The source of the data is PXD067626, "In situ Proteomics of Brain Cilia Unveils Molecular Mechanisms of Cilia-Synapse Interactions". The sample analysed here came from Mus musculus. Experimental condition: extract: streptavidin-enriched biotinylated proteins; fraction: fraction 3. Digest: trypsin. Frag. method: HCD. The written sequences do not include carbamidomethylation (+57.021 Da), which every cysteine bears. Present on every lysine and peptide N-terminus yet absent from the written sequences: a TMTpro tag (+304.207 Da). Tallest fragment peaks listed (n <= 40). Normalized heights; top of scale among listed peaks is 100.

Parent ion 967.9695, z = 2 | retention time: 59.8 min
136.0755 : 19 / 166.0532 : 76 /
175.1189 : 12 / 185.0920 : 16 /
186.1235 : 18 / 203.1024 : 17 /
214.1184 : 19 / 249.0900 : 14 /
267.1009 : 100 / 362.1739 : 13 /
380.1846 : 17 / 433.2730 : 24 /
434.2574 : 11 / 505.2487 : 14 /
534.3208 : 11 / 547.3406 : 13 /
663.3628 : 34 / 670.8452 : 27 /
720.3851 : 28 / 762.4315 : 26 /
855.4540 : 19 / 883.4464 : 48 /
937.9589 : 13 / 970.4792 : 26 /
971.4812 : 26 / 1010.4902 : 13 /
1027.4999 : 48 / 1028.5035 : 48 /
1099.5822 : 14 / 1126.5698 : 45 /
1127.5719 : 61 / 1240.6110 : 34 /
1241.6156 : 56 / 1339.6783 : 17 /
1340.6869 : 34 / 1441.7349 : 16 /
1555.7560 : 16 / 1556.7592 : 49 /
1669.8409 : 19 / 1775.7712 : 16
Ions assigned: 166.05 is y1 +M[+15.9949] | 267.10 is y2 +T | 380.18 is y3 +L | 433.27 is b1 +Q | 534.32 is b2 +T | 663.36 is b3 +E | 720.39 is b4 +G | 883.45 is b5 +Y | 970.48 is b6 +S | 1027.50 is b7 +G | 1126.57 is b8 +V | 1240.61 is b9 +N | 1339.68 is b10 +V | 1555.76 is b12 +TD | 203.10 is y2-CH4SO | 249.09 is y2-H2O | 362.17 is y3-H2O | 855.45 is a5 | 186.12 is internal VN-CO | 214.12 is internal VN | 136.08 is immonium Y | 971.48 is b6 13C | 1028.50 is b7 13C | 1127.57 is b8 13C
Best match: QTEGYSGVNVTDLTM[+15.9949] [almost certain, 99%]
Precursor error: -1.0 ppm; Intensity explained: 69%; Bonds covered: 13 of 14; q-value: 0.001; Source protein: [F-actin]-monooxygenase MICAL3 (Mical3, Q8CJ19); Residues: 531-545; Cleavage: one end was not made by the enzyme; Residues whose order the peaks leave open: T11-D12